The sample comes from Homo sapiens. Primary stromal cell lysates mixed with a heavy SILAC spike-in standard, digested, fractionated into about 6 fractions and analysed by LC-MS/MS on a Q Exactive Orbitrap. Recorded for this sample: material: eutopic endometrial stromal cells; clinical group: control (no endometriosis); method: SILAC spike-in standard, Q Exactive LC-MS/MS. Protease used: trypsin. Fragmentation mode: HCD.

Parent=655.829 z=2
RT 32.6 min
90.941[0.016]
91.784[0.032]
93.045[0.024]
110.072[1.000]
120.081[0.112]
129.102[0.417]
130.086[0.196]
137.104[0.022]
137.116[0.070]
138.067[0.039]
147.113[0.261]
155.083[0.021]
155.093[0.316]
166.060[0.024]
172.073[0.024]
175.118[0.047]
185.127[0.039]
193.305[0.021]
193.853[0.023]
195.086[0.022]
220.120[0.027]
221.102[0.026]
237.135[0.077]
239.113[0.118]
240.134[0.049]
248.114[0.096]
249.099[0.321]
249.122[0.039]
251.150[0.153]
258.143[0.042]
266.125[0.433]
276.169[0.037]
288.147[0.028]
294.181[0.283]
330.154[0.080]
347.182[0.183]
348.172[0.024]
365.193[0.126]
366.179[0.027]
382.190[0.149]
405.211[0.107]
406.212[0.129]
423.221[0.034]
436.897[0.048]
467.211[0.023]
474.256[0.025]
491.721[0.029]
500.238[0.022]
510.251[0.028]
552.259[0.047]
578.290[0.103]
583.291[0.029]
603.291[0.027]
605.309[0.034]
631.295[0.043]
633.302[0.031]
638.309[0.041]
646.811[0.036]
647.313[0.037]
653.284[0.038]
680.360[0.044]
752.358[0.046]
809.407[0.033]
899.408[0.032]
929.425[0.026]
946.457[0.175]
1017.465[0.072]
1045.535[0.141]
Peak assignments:
147.11,y1 +K
294.18,y2 +F
423.22,y3 +E
552.26,y4 +E
680.36,y5 +K
809.41,y6 +E
405.21,y6^2
946.46,y7 +H
1045.54,y8 +V
266.13,b2 +HQ
365.19,b3 +V
631.30,b5 +HE
1017.47,b8 +KEE
129.10,y1-18
130.09,y1-17
276.17,y2-18
929.43,y7-17
578.29,y9-18^2
248.11,b2-18
249.10,b2-17
347.18,b3-18
348.17,b3-17
500.24,b8-18^2
646.81,precursor-18^2
647.31,precursor-17^2
237.14,internal VH
240.13,internal EK-18
258.14,internal EK
366.18,internal VHE
110.07,imm H
120.08,imm F
Rank 1: HQVHEKEEFK
Confidence: 0.99
Not ruled out: n/a
Modifications: none | Monoisotopic mass: 1309.6415 Da | Share of listed intensity explained: 71% | Bonds covered: 8 of 9 | Precursor neutral mass: 1309.643 Da | Order not fixed by the main ion series: H1-Q2